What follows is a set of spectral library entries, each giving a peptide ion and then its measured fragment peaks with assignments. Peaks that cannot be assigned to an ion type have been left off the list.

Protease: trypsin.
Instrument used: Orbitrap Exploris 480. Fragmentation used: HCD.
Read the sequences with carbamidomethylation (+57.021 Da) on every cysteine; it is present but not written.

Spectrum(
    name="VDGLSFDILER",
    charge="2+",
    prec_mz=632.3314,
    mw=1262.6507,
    mzs=[1164.589, 1049.561, 992.538, 974.528, 879.457, 861.443, 792.424, 645.356, 530.329, 417.246, 385.207, 373.172, 357.213, 342.202, 304.161, 272.124, 258.144, 240.133, 215.102, 201.123, 187.107, 175.119, 120.081, 102.055],
    intensities=[25, 35, 6, 5, 100, 7, 28, 21, 15, 7, 4, 2, 14, 3, 4, 42, 5, 3, 23, 3, 17, 12, 9, 2],
    annotation=["y10", "y9", "y8", "y8-H2O", "y7", "y7-H2O", "y6", "y5", "y4", "y3", "b4", "int DGLS", "a4", "int DIL", "y2", "b3", "int GLS", "int GLS-H2O", "b2", "int LS", "a2", "y1", "F immonium", "E immonium"]
)
Conf.: high, 99%

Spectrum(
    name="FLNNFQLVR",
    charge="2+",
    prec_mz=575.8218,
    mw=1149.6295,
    mzs=[1003.563, 890.483, 873.459, 776.443, 662.399, 515.331, 387.271, 274.186, 261.159, 233.164, 175.119, 120.081, 101.071],
    intensities=[10, 80, 14, 22, 17, 15, 10, 8, 17, 55, 48, 100, 7],
    annotation=["y8", "y7", "y7-NH3", "y6", "y5", "y4", "y3", "y2", "b2", "a2", "y1", "F immonium", "Q immonium"]
)
Conf.: high, 99%

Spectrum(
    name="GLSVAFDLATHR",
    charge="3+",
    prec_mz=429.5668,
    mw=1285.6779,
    mzs=[930.477, 859.442, 712.374, 597.346, 575.321, 484.257, 465.744, 413.224, 334.138, 258.144, 175.119, 171.112, 143.118, 120.081],
    intensities=[22, 18, 25, 15, 9, 17, 12, 18, 8, 17, 30, 35, 100, 89],
    annotation=["y8", "y7", "y6", "y5", "b6", "y4", "y8^2", "y3", "int AFD", "b3", "y1", "b2", "a2", "F immonium"]
)
Conf.: high, 99%

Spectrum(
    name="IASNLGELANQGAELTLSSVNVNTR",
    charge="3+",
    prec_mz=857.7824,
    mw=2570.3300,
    mzs=[1368.674, 1239.624, 1203.680, 1111.564, 1090.584, 989.539, 876.453, 869.478, 852.444, 789.421, 702.390, 685.347, 668.321, 603.322, 499.288, 489.271, 390.211, 386.208, 215.138, 197.128, 185.129, 175.118, 102.055],
    intensities=[12, 9, 21, 9, 39, 38, 100, 8, 14, 49, 25, 20, 10, 30, 12, 23, 11, 10, 10, 13, 8, 10, 8],
    annotation=["b14", "b13", "y11", "b11", "y10", "y9", "y8", "b9", "b9-NH3", "y7", "y6", "b7", "b7-NH3", "y5", "b5", "y4", "y3", "b4", "int LT", "int LT-H2O", "b2", "y1", "E immonium"]
)
Conf.: high, 99%